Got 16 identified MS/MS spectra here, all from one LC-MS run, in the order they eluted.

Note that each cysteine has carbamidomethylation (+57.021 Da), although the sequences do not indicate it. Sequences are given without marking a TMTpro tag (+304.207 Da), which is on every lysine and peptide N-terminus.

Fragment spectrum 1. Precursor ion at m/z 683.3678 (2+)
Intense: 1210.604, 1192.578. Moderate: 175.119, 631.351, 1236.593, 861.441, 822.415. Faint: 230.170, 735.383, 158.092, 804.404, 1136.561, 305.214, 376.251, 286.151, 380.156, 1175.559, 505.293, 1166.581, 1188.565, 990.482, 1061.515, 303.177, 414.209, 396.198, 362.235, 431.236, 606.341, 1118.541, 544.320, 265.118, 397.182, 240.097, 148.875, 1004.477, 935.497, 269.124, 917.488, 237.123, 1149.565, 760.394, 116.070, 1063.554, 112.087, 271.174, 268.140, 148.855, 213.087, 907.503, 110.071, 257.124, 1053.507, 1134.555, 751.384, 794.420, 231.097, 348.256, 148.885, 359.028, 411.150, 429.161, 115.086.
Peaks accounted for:
  175.119 y1
  303.177 y2
  431.236 y3
  544.320 y4
  631.351 y5
  760.394 y6
  861.441 y7
  990.482 y8
  376.251 b1
  505.293 b2
  606.341 b3
  735.383 b4
  822.415 b5
  935.497 b6
  1063.554 b7
  158.092 y1-NH3
  286.151 y2-NH3
  414.209 y3-NH3
  804.404 b5-H2O
  917.488 b6-H2O
  348.256 a1
  794.420 a5
  907.503 a6
  112.087 Imm-R-NH3
  305.214 whole tag
Suggested sequence: AETESLQQR
Reliability: confident, 99%
Other contenders: none found
Explained intensity: 31%
Cleavages seen: 8 of 8
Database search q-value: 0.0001
Source protein: A kinase anchor protein 9 (Akap9, E9QQ10)
Residues: 1307-1315
Protein's organism: Mus musculus

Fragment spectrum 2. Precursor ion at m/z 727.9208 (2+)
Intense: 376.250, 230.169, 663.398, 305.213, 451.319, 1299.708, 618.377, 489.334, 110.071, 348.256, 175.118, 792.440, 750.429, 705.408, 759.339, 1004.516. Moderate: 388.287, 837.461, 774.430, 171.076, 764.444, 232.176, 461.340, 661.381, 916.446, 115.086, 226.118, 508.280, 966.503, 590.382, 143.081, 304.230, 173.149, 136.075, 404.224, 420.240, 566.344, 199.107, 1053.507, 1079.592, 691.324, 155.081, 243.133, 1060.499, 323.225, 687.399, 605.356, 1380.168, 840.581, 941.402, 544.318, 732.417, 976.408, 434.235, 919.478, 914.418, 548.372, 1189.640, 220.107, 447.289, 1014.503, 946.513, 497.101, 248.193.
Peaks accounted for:
  451.319 y1
  566.344 y2
  663.398 y3
  750.429 y4
  837.461 y5
  966.503 y6
  1079.592 y7
  376.250 b1
  489.334 b2
  618.377 b3
  705.408 b4
  792.440 b5
  1004.516 b7
  732.417 y4-H2O
  687.399 b4-H2O
  774.430 b5-H2O
  348.256 a1
  461.340 a2
  590.382 a3
  764.444 a5
  243.133 int IE
  305.213 whole tag
Suggested sequence: AIESSPDK
Reliability: confident, 99%
Other contenders: none found
Explained intensity: 54%
Cleavages seen: 7 of 7
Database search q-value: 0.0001
Source protein: Forkhead box protein O3 (Foxo3, Q9WVH4)
Residues: 168-175
Protein's organism: Mus musculus

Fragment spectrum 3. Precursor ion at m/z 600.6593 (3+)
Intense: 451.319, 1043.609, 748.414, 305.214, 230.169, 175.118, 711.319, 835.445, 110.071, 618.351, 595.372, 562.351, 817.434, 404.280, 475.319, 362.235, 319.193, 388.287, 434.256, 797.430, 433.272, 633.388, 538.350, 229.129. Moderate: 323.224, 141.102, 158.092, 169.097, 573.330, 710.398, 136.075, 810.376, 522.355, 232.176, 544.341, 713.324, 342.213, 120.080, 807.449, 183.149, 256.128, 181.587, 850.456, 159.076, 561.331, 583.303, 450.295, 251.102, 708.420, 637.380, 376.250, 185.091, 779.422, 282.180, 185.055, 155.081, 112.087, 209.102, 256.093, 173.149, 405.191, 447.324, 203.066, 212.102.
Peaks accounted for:
  451.319 y1
  538.350 y2
  595.372 y3
  710.398 y4
  797.430 y5
  362.235 b1
  475.319 b2
  562.351 b3
  633.388 b4
  748.414 b5
  835.445 b6
  779.422 y5-H2O
  850.456 y6-H2O
  544.341 b3-H2O
  817.434 b6-H2O
  447.324 a2
  807.449 a6
  256.128 int SPA
  305.214 whole tag
Suggested sequence: GLSADSPASDGSK
Reliability: confident, 99%
Other contenders: none found
Explained intensity: 42%
Cleavages seen: 11 of 12
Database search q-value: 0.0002
Source protein: Proliferation marker protein Ki-67 (Mki67, E9PVX6)
Residues: 157-169
Protein's organism: Mus musculus

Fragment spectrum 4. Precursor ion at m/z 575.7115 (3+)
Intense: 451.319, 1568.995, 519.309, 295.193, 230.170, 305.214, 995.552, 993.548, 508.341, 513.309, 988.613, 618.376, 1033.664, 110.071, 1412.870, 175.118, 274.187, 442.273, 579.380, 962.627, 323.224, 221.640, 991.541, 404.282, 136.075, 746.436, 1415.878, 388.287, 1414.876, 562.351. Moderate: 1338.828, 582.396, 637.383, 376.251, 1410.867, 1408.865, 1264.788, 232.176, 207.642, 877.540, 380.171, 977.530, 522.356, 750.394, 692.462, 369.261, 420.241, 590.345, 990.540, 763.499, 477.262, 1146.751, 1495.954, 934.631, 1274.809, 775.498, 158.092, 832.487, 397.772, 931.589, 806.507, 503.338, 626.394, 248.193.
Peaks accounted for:
  451.319 y1
  579.380 y2
  692.462 y3
  763.499 y4
  931.589 y6
  988.613 y7
  369.261 b1 2+
  397.772 b2 2+
  962.627 b4
  1033.664 b5
  1146.751 b6
  1274.809 b7
  562.351 y2-NH3
  934.631 a4
  305.214 whole tag
Suggested sequence: KGPAAIQK
Reliability: confident, 99%
Other contenders: none found
Explained intensity: 24%
Cleavages seen: 6 of 7
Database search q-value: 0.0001
Source protein: Keratin, type I cytoskeletal 9 (KRT9, P35527)
Residues: 192-199
Protein's organism: Homo sapiens

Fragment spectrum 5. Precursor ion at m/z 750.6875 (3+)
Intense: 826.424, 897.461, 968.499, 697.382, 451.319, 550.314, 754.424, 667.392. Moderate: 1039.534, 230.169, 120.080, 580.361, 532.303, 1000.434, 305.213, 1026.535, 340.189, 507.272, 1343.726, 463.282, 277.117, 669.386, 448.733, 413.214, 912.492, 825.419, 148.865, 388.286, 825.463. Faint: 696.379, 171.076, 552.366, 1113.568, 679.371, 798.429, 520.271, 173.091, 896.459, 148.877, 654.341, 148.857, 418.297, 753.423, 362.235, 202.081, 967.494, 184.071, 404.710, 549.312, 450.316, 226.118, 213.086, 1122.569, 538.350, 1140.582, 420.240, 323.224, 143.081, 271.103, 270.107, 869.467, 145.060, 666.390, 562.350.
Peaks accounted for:
  451.319 y1
  552.366 y2
  667.392 y3
  420.240 b1
  507.272 b2
  654.341 b3
  1000.434 b6
  120.080 Imm-F
  305.213 whole tag
Suggested sequence: DSFCADPDGEGQDTK
Reliability: fairly confident, 90%
Other contenders: none found
Explained intensity: 16%
Cleavages seen: 7 of 14
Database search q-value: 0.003
Source protein: Proliferation marker protein Ki-67 (Mki67, E9PVX6)
Residues: 127-141
Protein's organism: Mus musculus

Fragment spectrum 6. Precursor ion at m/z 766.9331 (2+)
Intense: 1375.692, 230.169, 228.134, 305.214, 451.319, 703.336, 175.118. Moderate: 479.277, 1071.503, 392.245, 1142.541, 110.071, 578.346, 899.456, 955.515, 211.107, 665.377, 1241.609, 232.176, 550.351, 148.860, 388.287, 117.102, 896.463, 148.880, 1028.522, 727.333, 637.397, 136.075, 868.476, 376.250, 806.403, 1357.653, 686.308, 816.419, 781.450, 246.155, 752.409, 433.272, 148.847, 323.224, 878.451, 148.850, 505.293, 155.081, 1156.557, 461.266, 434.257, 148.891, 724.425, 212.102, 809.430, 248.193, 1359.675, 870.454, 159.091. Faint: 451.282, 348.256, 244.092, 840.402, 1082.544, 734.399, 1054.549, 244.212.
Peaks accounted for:
  451.319 y1
  637.397 y2
  724.425 y3
  781.450 y4
  868.476 y5
  955.515 y6
  392.245 b1
  479.277 b2
  578.346 b3
  665.377 b4
  752.409 b5
  809.430 b6
  896.463 b7
  1082.544 b8
  461.266 b2-H2O
  734.399 b5-H2O
  878.451 b7-H2O
  451.282 a2
  550.351 a3
  1054.549 a8
  159.091 Imm-W
  305.214 whole tag
Suggested sequence: SSVSSGSWK
Reliability: confident, 99%
Other contenders: none found
Explained intensity: 31%
Cleavages seen: 8 of 8
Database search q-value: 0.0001
Source protein: Chromosome alignment-maintaining phosphoprotein 1 (Champ1, Q8K327)
Residues: 362-370
Protein's organism: Mus musculus

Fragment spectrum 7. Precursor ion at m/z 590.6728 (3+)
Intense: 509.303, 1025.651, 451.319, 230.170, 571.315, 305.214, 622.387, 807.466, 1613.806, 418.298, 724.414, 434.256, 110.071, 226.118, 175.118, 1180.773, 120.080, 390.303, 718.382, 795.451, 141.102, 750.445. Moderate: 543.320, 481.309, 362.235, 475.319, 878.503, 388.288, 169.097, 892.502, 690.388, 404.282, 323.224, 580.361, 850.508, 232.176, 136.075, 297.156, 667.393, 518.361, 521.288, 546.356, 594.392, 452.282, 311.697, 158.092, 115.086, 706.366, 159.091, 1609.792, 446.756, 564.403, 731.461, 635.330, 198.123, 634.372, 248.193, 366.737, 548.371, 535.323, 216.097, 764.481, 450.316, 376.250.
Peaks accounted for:
  451.319 y1
  580.361 y2
  667.393 y3
  724.414 y4
  795.451 y5
  892.502 y6
  446.756 y6 2+
  362.235 b1
  509.303 b2
  622.387 b3
  750.445 b4
  807.466 b5
  878.503 b6
  481.309 a2
  594.392 a3
  850.508 a6
  216.097 int AGS
  226.118 int GAP
  297.156 int GAPA
  120.080 Imm-F
  305.214 whole tag
Suggested sequence: GFLQGAPAGSEK
Reliability: confident, 99%
Other contenders: none found
Explained intensity: 43%
Cleavages seen: 11 of 11
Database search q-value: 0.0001
Source protein: Zinc finger transcription factor Trps1 (Trps1, Q925H1)
Residues: 851-862
Protein's organism: Mus musculus

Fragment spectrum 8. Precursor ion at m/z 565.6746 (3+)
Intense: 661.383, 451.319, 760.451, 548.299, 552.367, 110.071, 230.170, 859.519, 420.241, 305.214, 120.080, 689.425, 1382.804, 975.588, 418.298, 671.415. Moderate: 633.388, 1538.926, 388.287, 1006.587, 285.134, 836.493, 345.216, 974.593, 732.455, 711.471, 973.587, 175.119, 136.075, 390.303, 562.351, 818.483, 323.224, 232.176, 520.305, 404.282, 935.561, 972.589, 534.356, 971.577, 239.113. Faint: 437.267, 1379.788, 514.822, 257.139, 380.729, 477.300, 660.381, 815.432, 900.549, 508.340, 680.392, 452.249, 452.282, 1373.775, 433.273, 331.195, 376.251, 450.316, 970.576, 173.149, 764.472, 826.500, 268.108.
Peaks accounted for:
  451.319 y1
  552.367 y2
  689.425 y3
  345.216 y3 2+
  836.493 y4
  935.561 y5
  420.241 b1
  548.299 b2
  661.383 b3
  760.451 b4
  859.519 b5
  1006.587 b6
  534.356 y2-H2O
  671.415 y3-H2O
  818.483 y4-H2O
  520.305 a2
  633.388 a3
  732.455 a4
  239.113 int HT
  257.139 int FH-CO
  285.134 int FH
  110.071 Imm-H
  120.080 Imm-F
  305.214 whole tag
Suggested sequence: DQLVVFHTK
Reliability: confident, 99%
Other contenders: none found
Explained intensity: 69%
Cleavages seen: 8 of 8
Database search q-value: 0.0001
Source protein: Unconventional myosin-Id (Myo1d, Q5SYD0)
Residues: 914-922
Protein's organism: Mus musculus

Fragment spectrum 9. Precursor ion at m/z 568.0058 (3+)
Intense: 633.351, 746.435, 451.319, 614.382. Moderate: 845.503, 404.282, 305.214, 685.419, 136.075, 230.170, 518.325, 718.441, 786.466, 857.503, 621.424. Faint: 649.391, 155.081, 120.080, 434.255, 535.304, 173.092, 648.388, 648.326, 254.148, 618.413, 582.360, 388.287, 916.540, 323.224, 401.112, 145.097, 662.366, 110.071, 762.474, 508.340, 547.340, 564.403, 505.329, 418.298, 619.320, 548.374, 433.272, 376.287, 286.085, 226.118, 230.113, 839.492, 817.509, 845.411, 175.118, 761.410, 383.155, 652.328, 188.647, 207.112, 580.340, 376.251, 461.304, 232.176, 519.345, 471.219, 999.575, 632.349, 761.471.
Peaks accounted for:
  451.319 y1
  614.382 y2
  685.419 y3
  786.466 y4
  857.503 y5
  404.282 b1
  518.325 b2
  633.351 b3
  746.435 b4
  845.503 b5
  916.540 b6
  839.492 y5-H2O
  999.575 b7-H2O
  376.287 a1
  718.441 a4
  817.509 a5
  145.097 int AT-CO
  155.081 int AT-H2O
  173.092 int AT
  136.075 Imm-Y
  305.214 whole tag
Suggested sequence: VNDLVATAYK
Reliability: confident, 99%
Other contenders: none found
Explained intensity: 75%
Cleavages seen: 9 of 9
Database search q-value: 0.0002
Source protein: Conserved oligomeric Golgi complex subunit 3 (Cog3, Q8CI04)
Residues: 738-747
Protein's organism: Mus musculus

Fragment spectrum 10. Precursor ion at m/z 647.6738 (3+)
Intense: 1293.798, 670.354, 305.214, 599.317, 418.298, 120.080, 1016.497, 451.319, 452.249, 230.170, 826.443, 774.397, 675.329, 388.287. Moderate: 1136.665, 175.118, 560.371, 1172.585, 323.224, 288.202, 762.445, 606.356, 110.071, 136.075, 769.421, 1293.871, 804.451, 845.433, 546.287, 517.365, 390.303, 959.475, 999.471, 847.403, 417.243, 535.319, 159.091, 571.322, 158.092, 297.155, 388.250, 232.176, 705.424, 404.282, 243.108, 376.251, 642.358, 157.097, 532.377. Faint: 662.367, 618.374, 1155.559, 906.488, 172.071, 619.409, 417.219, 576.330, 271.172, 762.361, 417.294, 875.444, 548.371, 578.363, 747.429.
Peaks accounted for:
  175.118 y1
  288.202 y2
  417.243 y3
  546.287 y4
  675.329 y5
  774.397 y6
  845.433 y7
  959.475 y8
  1016.497 y9
  1172.585 y11
  452.249 b1
  599.317 b2
  670.354 b3
  769.421 b4
  826.443 b5
  158.092 y1-NH3
  271.172 y2-NH3
  999.471 y9-NH3
  1155.559 y11-NH3
  535.319 b2-CH4SO
  606.356 b3-CH4SO
  705.424 b4-CH4SO
  762.445 b5-CH4SO
  571.322 a2
  642.358 a3
  157.097 int VG
  172.071 int GN
  243.108 int GNA
  120.080 Imm-F
  305.214 whole tag
Suggested sequence: M[Oxidation]FAVGVGNAVEEELR
Reliability: confident, 99%
Other contenders: none found
Explained intensity: 53%
Cleavages seen: 14 of 14
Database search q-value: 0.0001
Source protein: Matrilin-1 (Matn1, P51942)
Residues: 410-424
Protein's organism: Mus musculus

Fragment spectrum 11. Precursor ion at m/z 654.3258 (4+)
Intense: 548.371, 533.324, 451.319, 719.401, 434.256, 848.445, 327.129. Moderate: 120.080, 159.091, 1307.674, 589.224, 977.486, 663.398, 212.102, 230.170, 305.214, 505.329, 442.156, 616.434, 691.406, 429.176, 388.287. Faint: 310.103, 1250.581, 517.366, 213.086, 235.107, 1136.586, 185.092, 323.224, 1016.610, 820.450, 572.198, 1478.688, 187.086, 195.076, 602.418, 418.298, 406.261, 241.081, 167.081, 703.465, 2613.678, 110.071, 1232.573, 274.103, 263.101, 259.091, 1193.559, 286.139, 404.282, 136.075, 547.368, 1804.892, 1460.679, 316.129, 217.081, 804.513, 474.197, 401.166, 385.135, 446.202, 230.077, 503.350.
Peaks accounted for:
  451.319 y1
  548.371 y2
  663.398 y3
  1136.586 y7
  434.256 b1
  533.324 b2
  719.401 b3
  848.445 b4
  977.486 b5
  1193.559 b7
  1250.581 b8
  1478.688 b10
  1232.573 b8-H2O
  1460.679 b10-H2O
  406.261 a1
  505.329 a2
  691.406 a3
  820.450 a4
  185.092 int DP-CO
  212.102 int PN
  213.086 int DP
  217.081 int TD
  230.077 int ND
  235.107 int DF-CO
  241.081 int EE-H2O
  259.091 int EE
  263.101 int DF
  274.103 int TDG
  286.139 int DGL
  316.129 int WE
  327.129 int DPN
  401.166 int DGLD
  442.156 int DPND
  474.197 int PNDF
  589.224 int PNDFD
  120.080 Imm-F
  159.091 Imm-W
  305.214 whole tag
Suggested sequence: EVWEETDGLDPNDFDPK
Reliability: confident, 99%
Other contenders: none found
Explained intensity: 82%
Cleavages seen: 11 of 16
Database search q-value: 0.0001
Source protein: Nucleobindin-2 (Nucb2, P81117)
Residues: 231-247
Protein's organism: Mus musculus

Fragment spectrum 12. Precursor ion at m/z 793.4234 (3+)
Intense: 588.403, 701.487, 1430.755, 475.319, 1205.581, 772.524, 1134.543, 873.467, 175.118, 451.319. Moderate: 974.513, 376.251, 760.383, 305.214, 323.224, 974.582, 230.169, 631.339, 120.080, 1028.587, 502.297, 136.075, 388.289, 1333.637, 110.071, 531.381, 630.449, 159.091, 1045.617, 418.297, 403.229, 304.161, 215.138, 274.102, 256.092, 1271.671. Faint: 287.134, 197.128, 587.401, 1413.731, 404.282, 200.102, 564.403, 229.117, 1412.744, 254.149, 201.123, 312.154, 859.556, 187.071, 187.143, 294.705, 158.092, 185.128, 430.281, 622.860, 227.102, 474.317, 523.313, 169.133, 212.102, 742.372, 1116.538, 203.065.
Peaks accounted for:
  175.118 y1
  304.161 y2
  403.229 y3
  502.297 y4
  631.339 y5
  760.383 y6
  873.467 y7
  974.513 y8
  1134.543 y9
  1205.581 y10
  1333.637 y11
  376.251 b1
  475.319 b2
  588.403 b3
  701.487 b4
  772.524 b5
  859.556 b6
  974.582 b7
  1045.617 b8
  158.092 y1-NH3
  287.134 y2-NH3
  742.372 y6-H2O
  1116.538 y9-H2O
  185.128 int LA
  187.071 int DA
  187.143 int TL-CO
  197.128 int TL-H2O
  200.102 int AQ
  201.123 int EV-CO
  203.065 int SD
  215.138 int TL
  229.117 int EV
  256.092 int ASD-H2O
  274.102 int ASD
  305.214 whole tag
Suggested sequence: AVLLASDAQACTLEEVVER
Reliability: confident, 99%
Other contenders: none found
Explained intensity: 69%
Cleavages seen: 18 of 18
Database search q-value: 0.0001
Source protein: Inverted formin-2 (Inf2, Q0GNC1)
Residues: 322-340
Protein's organism: Mus musculus

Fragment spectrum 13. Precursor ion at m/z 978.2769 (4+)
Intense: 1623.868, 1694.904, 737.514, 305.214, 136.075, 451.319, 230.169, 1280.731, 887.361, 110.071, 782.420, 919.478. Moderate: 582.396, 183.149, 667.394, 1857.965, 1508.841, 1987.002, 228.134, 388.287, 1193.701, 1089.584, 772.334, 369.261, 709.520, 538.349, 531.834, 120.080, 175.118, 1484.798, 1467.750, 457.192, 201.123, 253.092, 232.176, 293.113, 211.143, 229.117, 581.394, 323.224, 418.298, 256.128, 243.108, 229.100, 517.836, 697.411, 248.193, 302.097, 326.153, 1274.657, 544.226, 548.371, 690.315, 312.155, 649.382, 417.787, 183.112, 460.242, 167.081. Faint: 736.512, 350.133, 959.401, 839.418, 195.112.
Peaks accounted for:
  451.319 y1
  538.349 y2
  667.394 y3
  782.420 y4
  919.478 y5
  460.242 y5 2+
  1089.584 y7
  1274.657 y9
  1484.798 y11
  737.514 b1
  369.261 b1 2+
  417.787 b2 2+
  531.834 b4 2+
  1193.701 b5
  1280.731 b6
  697.411 b7 2+
  1508.841 b8
  1623.868 b9
  1694.904 b10
  1857.965 b11
  1987.002 b12
  649.382 y3-H2O
  709.520 a1
  183.112 int SI-H2O
  183.149 int LP-CO
  195.112 int PP
  201.123 int SI
  211.143 int LP
  228.134 int LN
  229.100 int PM
  229.117 int ID
  243.108 int GQG
  253.092 int HD
  293.113 int YE
  302.097 int DDA
  326.153 int PPM
  350.133 int DAY
  457.192 int PPMM
  544.226 int PPMMS
  110.071 Imm-H
  136.075 Imm-Y
  305.214 whole tag
Suggested sequence: KPPMMSIDDAYEVLNLPIGQGLHDESK
Reliability: confident, 99%
Other contenders: none found
Explained intensity: 77%
Cleavages seen: 19 of 26
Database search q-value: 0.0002
Source protein: DnaJ heat shock protein family (Hsp40) member C13 (Dnajc13, D4AFX7)
Residues: 1298-1324
Protein's organism: Mus musculus

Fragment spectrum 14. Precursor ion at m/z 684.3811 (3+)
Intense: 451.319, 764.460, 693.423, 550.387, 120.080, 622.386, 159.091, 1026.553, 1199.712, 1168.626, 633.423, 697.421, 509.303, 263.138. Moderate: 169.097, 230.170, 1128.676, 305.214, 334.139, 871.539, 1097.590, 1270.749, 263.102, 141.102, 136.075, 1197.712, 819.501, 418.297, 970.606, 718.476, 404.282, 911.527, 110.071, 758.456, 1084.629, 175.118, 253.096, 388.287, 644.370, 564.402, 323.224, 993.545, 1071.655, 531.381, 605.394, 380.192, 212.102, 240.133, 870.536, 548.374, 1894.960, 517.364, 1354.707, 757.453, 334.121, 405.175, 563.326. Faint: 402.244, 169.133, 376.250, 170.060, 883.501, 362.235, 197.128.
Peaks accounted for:
  451.319 y1
  550.387 y2
  697.421 y3
  883.501 y4
  362.235 b1
  509.303 b2
  622.386 b3
  693.423 b4
  764.460 b5
  911.527 b6
  1026.553 b7
  1097.590 b8
  1168.626 b9
  1354.707 b10
  633.423 y3-CH4SO
  819.501 y4-CH4SO
  263.102 int FD
  334.121 int WM[Oxidation]
  334.139 int AFD
  405.175 int AAFD
  120.080 Imm-F
  159.091 Imm-W
  305.214 whole tag
Suggested sequence: GFLAAFDAAWM[Oxidation]VK
Reliability: confident, 99%
Other contenders: none found
Explained intensity: 63%
Cleavages seen: 12 of 12
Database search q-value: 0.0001
Source protein: [F-actin]-monooxygenase MICAL1 (Mical1, Q8VDP3)
Residues: 409-421
Protein's organism: Mus musculus

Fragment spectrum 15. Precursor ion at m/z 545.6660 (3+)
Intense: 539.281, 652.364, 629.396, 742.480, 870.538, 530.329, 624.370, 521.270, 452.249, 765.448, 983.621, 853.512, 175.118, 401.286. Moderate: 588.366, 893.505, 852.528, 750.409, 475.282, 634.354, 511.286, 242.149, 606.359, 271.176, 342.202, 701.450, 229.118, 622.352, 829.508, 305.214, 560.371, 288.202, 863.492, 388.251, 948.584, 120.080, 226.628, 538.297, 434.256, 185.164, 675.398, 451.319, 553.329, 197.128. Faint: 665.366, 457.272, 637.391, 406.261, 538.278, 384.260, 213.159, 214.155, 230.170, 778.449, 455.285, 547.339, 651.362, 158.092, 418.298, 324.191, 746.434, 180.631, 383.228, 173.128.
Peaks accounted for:
  175.118 y1
  288.202 y2
  401.286 y3
  530.329 y4
  629.396 y5
  742.480 y6
  870.538 y7
  983.621 y8
  452.249 b1
  539.281 b2
  652.364 b3
  765.448 b4
  893.505 b5
  158.092 y1-NH3
  271.176 y2-NH3
  384.260 y3-NH3
  852.528 y7-H2O
  853.512 y7-NH3
  475.282 b2-CH4SO
  521.270 b2-H2O
  588.366 b3-CH4SO
  634.354 b3-H2O
  701.450 b4-CH4SO
  829.508 b5-CH4SO
  511.286 a2
  624.370 a3
  185.164 int LV-CO
  213.159 int LV
  214.155 int LQ-CO
  229.118 int VE
  242.149 int LQ
  324.191 int LVE-H2O
  342.202 int LVE
  455.285 int LVEI
  305.214 whole tag
Suggested sequence: M[Oxidation]SLLQLVEILR
Reliability: confident, 99%
Other contenders: none found
Explained intensity: 84%
Cleavages seen: 10 of 10
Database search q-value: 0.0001
Source protein: Unconventional myosin-Ic (Myo1c, Q9WTI7)
Residues: 606-616
Protein's organism: Mus musculus

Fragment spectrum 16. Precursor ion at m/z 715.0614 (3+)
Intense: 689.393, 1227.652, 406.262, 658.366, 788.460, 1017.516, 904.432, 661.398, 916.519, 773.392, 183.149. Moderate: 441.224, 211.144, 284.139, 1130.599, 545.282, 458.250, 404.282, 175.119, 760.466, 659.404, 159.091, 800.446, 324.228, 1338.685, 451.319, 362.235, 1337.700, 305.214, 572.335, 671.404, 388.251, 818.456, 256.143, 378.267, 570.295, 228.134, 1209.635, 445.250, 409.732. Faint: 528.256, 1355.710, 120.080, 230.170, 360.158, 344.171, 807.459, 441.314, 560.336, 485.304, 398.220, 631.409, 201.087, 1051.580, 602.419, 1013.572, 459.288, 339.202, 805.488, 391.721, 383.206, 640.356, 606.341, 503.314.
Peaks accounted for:
  175.119 y1
  458.250 y3
  545.282 y4
  658.366 y5
  773.392 y6
  904.432 y7
  1017.516 y8
  1130.599 y9
  1227.652 y10
  1355.710 y11
  406.262 b1
  503.314 b2
  689.393 b3
  788.460 b4
  916.519 b5
  1013.572 b6
  344.171 y2-NH3
  441.224 y3-NH3
  528.256 y4-NH3
  640.356 y5-H2O
  1209.635 y10-H2O
  1337.700 y11-H2O
  1338.685 y11-NH3
  485.304 b2-H2O
  378.267 a1
  661.398 a3
  760.466 a4
  183.149 int PL-CO
  211.144 int PL
  228.134 int VQ
  256.143 int PW-CO
  284.139 int PW
  324.228 int PLL
  339.202 int QPL
  360.158 int LMD
  383.206 int PWV
  570.295 int PLLMD
  159.091 Imm-W
  305.214 whole tag
Suggested sequence: TPWVQPLLMDLSPWR
Reliability: confident, 99%
Other contenders: none found
Explained intensity: 86%
Cleavages seen: 13 of 14
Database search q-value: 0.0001
Source protein: Vitamin K-dependent gamma-carboxylase (Ggcx, Q9QYC7)
Residues: 499-513
Protein's organism: Mus musculus

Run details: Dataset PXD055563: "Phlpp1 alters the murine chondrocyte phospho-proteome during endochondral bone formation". The biological source of the sample is Mus musculus. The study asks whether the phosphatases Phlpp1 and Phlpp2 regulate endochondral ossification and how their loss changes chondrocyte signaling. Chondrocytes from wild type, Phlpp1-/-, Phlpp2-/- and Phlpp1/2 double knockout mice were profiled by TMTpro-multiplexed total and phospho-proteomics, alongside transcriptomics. Recorded for this sample: material: chondrocytes; extract: total protein (unenriched); fraction: 11. Enzyme used for proteolysis: trypsin. The measurements were made on Orbitrap Fusion Lumos.